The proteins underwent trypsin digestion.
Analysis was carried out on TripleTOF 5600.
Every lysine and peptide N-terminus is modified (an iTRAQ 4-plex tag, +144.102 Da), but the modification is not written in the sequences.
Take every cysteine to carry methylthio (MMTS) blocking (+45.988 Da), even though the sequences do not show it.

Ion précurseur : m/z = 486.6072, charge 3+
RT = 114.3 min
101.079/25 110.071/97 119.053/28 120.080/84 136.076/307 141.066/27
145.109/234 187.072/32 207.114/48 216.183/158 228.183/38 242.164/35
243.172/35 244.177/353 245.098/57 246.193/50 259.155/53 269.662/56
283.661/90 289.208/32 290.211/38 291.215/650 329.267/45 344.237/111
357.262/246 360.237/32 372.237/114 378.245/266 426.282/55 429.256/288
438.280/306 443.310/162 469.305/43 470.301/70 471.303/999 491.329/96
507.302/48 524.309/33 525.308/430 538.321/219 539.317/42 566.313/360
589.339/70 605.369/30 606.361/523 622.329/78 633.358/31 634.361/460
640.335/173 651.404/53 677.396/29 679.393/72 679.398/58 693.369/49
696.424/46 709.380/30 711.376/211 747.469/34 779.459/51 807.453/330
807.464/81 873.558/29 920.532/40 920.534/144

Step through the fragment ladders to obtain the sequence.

The neutral mass is 1456.800 Da for the 3+ precursor at m/z 486.6072.

For the y series, read from the C-terminus and start from water plus a proton (19.018):
y1 291.215: +272.197 = K(+144.10)
y2 438.280: +147.065 = F
y3 525.308: +87.028 = S
y4 640.335: +115.027 = D
y5 711.376: +71.041 = A
From the last y ion to the whole peptide (MH+): 746.43 = residues not identified by this step

b series (read from the N-terminus; start 1.007, a proton):
b1 244.177: +243.170 = V with the terminal +144.10
b2 357.262: +113.085 = L/I
b3 471.303: +114.041 = N
b4 634.361: +163.058 = Y

Across the two ladders, b 634.361 to the complement of y 711.376: 113.08 = L/I

The matching sequence is VINYLADSFK, which has a calculated mass of 1456.817 Da. Telling L from I takes more than these masses.

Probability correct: 0.99
Ions assigned: {"291.215": "y1", "438.280": "y2", "525.308": "y3", "640.335": "y4", "711.376": "y5", "244.177": "b1", "357.262": "b2", "471.303": "b3", "634.361": "b4", "507.302": "y3-H2O", "622.329": "y4-H2O", "693.369": "y5-H2O", "216.183": "a1", "329.267": "a2", "443.310": "a3", "187.072": "AD internal", "120.080": "imm. F", "136.076": "imm. Y", "145.109": "intact tag"}